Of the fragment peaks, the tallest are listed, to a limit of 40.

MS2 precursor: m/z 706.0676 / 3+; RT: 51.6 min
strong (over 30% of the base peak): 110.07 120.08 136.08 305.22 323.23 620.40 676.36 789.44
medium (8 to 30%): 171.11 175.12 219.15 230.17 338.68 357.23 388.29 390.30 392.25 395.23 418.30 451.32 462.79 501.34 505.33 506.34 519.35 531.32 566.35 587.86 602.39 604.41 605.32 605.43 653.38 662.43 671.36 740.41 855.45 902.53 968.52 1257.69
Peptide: [+304.2071]-DGQAIIFVIDSSDK[+304.2071], firm
Chemical formula: C82[13C]14H156N18[15N]4O30; Calculated monoisotopic mass: 2115.1709 Da; Error: +4.8 ppm; Share of listed intensity explained: 42%; Bond coverage: 10 of 13; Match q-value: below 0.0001; From protein: ADP-ribosylation factor-like protein 6 (Arl6, O88848); Location: 86-99; Neutral mass: 2115.181 Da; Order not fixed by the main ion series: D1-Q3, F7-V8
Interpreted peaks:
  120.08 imm(F)
  305.22 cleaved tag
  392.25 a1
  451.32 y1
  566.35 y2
  605.32 b3
  653.38 y3
  676.36 b4
  740.41 y4
  789.44 b5
  855.45 y5
  902.53 b6
  968.52 y6

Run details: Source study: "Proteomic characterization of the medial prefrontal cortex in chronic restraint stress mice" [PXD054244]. The sample under study is from Mus musculus. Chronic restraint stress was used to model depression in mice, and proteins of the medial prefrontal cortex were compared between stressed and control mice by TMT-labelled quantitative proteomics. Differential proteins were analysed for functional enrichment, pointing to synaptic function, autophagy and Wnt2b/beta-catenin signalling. The sample: material: medial prefrontal cortex. Enzyme: trypsin. The data come from Orbitrap Fusion Lumos.